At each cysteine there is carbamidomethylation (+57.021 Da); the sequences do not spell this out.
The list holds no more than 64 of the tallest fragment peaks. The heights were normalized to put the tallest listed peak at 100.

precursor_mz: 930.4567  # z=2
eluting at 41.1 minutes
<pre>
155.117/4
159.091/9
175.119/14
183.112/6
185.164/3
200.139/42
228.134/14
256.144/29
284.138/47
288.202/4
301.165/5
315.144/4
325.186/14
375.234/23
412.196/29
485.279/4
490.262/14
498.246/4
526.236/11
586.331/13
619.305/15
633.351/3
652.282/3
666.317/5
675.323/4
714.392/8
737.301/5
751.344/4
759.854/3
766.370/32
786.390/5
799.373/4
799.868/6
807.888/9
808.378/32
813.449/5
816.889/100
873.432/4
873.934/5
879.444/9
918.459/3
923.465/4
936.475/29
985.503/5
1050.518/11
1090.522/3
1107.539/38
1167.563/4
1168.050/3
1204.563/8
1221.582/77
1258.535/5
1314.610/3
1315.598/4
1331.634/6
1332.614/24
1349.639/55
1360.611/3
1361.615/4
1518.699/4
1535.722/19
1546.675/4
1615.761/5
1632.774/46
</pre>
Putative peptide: NLPWQNGNGLFEDSLR - 99%
Elemental formula: C82H122N24O26
Calculated monoisotopic mass: 1858.8962 Da
Cleavages seen: 14 of 15
Fragment matches: 816.889 y14++; 1221.582 y11+; 1349.639 y12+; 284.138 internal PW; 1632.774 y14+; 200.139 a2+; 1107.539 y10+; 808.378 y14-NH3++; 766.370 y6+; 412.196 internal PWQ; 256.144 internal PW-CO; 936.475 y8+; 1332.614 y12-NH3+; 375.234 y3+; 1535.722 y13+; 619.305 y5+; 325.186 b3+; 490.262 y4+; 228.134 b2+; 175.119 y1+; 526.236 internal PWQN; 1050.518 y9+; 159.091 W immonium; 807.888 y14-H2O++; 1204.563 y11-NH3+; 1331.634 y12-H2O+; 873.934 y15++ isotope; 666.317 y12-H2O++; 873.432 y15++; 288.202 y2+; 1518.699 y13-NH3+; 675.323 y12++; 315.144 internal WQ; 1090.522 y10-NH3+; 918.459 y8-H2O+; 759.854 y13-NH3++

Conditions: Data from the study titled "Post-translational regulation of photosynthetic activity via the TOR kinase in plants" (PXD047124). Sample source (organism): Nicotiana benthamiana. Sample details: material: leaf; treatment: vehicle (DMSO). The enzyme used for digestion was trypsin. Tandem mass spectra were obtained on Q Exactive by means of HCD fragmentation.